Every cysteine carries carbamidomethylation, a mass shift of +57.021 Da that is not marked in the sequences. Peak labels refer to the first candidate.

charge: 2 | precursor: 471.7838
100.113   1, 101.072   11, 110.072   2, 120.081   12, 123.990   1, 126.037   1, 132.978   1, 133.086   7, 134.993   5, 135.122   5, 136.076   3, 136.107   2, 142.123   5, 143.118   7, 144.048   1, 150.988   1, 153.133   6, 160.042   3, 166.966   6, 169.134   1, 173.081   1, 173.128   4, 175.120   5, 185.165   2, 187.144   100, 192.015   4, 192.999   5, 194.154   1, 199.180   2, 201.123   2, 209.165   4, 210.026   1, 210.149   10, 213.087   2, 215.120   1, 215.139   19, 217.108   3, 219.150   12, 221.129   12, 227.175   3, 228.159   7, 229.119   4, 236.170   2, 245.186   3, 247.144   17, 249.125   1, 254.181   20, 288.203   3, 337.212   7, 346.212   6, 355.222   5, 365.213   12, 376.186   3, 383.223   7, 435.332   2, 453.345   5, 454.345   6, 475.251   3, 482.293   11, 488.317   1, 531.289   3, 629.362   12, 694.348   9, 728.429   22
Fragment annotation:
- y1 +K[+6.0201], 153.133
- y2 +T, 254.181
- y3 +E, 383.223
- y4 +V, 482.293
- y5 +F, 629.362
- y6 +V, 728.429
- b2 +TI, 215.139
- y1-H2O, 135.122
- y1-NH3, 136.107
- y2-H2O, 236.170
- y3-H2O, 365.213
- a2, 187.144
- internal VE-CO, 201.123
- internal VF-CO, 219.150
- internal VE, 229.119
- internal VF, 247.144
- internal VFV, 346.212
- internal FVE, 376.186
- imm. F, 120.081
What it could be:
1. TIVFVETK[+6.0201] - about even, 50%
2. TLVFVETK[+6.0201] - about even, 50%
I/L variants: identical fragment masses.

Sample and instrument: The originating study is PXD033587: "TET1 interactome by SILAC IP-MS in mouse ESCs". Sample organism: Mus musculus. Sample details: material: embryonic stem cells; silac mix: Tet1 FLAG IP (light) vs empty vector IP (heavy). Proteins were cut into peptides with trypsin. Setup: LTQ Orbitrap Velos, HCD.